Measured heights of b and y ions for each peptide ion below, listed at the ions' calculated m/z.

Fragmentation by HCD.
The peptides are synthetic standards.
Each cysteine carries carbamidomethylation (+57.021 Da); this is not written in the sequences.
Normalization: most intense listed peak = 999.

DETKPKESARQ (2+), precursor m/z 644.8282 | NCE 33
147.076	400	y1
245.077	200	b2
346.124	90	b3
408.222	80	y7 2+
461.247	70	y4
472.270	90	y8 2+
522.793	200	y9 2+
571.272	60	b5
571.794	120	b10 2+
587.315	270	y10 2+
590.289	50	y5
718.384	50	y6
815.437	999	y7
943.532	30	y8

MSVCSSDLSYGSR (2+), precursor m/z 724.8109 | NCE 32
175.119	100	y1
219.080	320	b2
262.151	30	y2
318.148	90	b3
319.172	120	y3
478.179	20	b4
482.236	130	y4
566.240	130	y10 2+
569.268	310	y5
682.352	400	y6
797.379	200	y7
884.411	460	y8
971.443	959	y9
1131.474	999	y10
1230.542	200	y11
1317.574	130	y12

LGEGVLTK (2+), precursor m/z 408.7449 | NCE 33
147.113	639	y1
171.113	589	b2
248.160	330	y2
300.155	549	b3
323.692	40	y6 2+
352.203	80	y7 2+
357.177	30	b4
361.245	230	y3
456.245	40	b5
460.313	40	y4
517.334	150	y5
646.377	999	y6
703.398	589	y7

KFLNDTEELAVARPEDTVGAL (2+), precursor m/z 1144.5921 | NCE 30
132.102	75	y1
203.139	64	y2
260.160	54	y3
276.171	387	b2
359.229	64	y4
389.255	547	b3
460.277	97	y5
503.298	140	b4
618.325	923	b5
719.372	183	b6
801.399	451	y8
848.415	311	b7
857.444	129	b15 2+
914.957	934	b16 2+
950.468	64	y18 2+
957.500	580	y9
965.481	376	b17 2+
977.457	472	b8
1015.015	880	b18 2+
1028.537	999	y10
1043.526	398	b19 2+
1079.045	945	b20 2+
1090.542	387	b9
1127.605	902	y11
1161.579	344	b10
1198.643	923	y12
1260.647	215	b11
1311.727	451	y13
1331.684	97	b12
1440.769	183	y14
1487.785	97	b13
1569.812	75	y15

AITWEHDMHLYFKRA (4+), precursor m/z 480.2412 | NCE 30
185.128	180	b2
246.156	20	y2
342.695	50	y5 2+
374.251	40	y3
399.237	110	y6 2+
439.889	40	y10 3+
467.767	70	y7 2+
482.903	40	y11 3+
521.319	210	y4
533.287	190	y8 2+
544.930	220	y12 3+
558.270	20	b13 3+
578.612	999	y13 3+
590.800	470	y9 2+
610.303	30	b14 3+
616.307	70	y14 3+
659.330	450	y10 2+
684.383	380	y5
723.851	639	y11 2+
797.467	180	y6
816.891	120	y12 2+
867.414	40	y13 2+
934.526	50	y7
1065.566	40	y8
1180.593	30	y9